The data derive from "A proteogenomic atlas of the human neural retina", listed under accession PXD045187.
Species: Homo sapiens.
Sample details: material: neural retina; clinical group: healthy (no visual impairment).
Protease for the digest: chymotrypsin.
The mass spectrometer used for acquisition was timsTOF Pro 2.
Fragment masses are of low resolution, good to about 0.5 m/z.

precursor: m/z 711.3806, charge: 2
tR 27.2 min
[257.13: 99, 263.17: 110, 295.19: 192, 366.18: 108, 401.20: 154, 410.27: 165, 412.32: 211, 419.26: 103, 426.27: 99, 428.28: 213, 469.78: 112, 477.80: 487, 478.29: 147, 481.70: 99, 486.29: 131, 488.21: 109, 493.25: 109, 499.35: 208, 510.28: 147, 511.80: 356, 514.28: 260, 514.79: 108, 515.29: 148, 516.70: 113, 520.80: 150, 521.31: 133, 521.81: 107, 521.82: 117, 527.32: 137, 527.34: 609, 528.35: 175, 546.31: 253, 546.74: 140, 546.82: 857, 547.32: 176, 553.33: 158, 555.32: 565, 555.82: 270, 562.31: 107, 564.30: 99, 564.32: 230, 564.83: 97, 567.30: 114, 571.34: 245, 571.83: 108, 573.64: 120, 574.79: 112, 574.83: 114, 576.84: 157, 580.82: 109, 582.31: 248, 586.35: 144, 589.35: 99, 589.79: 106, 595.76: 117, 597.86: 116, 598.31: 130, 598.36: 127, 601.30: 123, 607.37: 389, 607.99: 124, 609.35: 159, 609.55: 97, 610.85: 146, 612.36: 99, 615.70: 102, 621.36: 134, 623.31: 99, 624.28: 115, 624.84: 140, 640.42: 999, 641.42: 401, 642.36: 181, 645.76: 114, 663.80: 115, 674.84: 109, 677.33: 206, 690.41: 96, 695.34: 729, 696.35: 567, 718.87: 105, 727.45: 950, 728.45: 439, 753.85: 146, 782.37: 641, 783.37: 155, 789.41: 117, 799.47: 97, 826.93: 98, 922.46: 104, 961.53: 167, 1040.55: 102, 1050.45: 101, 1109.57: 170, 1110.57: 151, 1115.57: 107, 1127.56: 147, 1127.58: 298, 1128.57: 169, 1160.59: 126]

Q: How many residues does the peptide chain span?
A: 13 amino acid residues.

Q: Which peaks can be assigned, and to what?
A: y2 = 295.19, y5 = 598.31, y6 = 695.34, y7 = 782.37, b4 = 428.28, b5 = 527.34, b6 = 640.42, b7 = 727.45, b10 = 1040.55, b11 = 1127.58, y6-H2O = 677.33, b4-H2O = 410.27, b5-NH3 = 510.28, b11-H2O = 1109.57, a5 = 499.35, b5 iso1 = 528.35, b6 iso1 = 641.42, b7 iso1 = 728.45, y7 iso1 = 783.37, b11 iso1 = 1128.57

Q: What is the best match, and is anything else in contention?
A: LDKAVLSPESSIY
Posterior probability: 0.99

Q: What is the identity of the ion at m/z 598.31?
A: Peak m/z 598.31 -> y5: the last 5 residues (ESSIY), charge 1+.